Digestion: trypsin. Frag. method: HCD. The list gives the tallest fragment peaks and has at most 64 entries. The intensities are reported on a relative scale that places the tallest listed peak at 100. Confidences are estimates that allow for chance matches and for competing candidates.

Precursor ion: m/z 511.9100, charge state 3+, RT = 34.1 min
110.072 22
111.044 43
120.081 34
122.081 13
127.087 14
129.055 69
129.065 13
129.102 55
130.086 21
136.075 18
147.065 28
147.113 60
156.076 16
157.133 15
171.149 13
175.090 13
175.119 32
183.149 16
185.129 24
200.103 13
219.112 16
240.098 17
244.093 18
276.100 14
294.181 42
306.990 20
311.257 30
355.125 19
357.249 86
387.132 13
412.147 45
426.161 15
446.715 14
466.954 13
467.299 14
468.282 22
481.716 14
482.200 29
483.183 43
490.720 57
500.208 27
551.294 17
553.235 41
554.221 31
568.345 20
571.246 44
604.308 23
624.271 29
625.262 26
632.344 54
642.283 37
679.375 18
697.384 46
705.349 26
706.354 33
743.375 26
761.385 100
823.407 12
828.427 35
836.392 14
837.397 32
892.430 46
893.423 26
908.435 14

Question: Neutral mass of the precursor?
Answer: It is 1532.708 Da, since (m/z − 1.00728) × 3 gives that value.

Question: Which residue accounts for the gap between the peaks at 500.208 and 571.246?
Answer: The residue matching the gap of 71.038 is alanine (A), residue mass 71.037.

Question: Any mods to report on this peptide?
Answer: Yes, oxidation on M10.

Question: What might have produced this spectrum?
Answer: QQDGAAAMEM(ox)QPLK, high, 90%

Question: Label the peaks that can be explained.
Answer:
m/z 129.065: internal GA
m/z 129.102: y1-H2O
m/z 130.086: y1-NH3
m/z 147.113: y1
m/z 200.103: internal GAA
m/z 240.098: b2-NH3
m/z 244.093: internal QD
m/z 276.100: internal M(ox)Q
m/z 355.125: b3-NH3
m/z 357.249: y3
m/z 412.147: b4-NH3
m/z 446.715: y7 2+
m/z 467.299: y4-H2O
m/z 468.282: y4-NH3
m/z 482.200: b5-H2O
m/z 483.183: b5-NH3
m/z 500.208: b5
m/z 553.235: b6-H2O
m/z 554.221: b6-NH3
m/z 568.345: y5-CH4SO
m/z 571.246: b6
m/z 624.271: b7-H2O
m/z 625.262: b7-NH3
m/z 632.344: y5
m/z 642.283: b7
m/z 697.384: y6-CH4SO
m/z 743.375: y6-H2O
m/z 761.385: y6
m/z 828.427: y7-CH4SO
m/z 892.430: y7

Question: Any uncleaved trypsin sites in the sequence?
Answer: No missed sites.

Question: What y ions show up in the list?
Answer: y1, y3, y5, y6 and y7.

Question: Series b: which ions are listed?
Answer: b5, b6 and b7.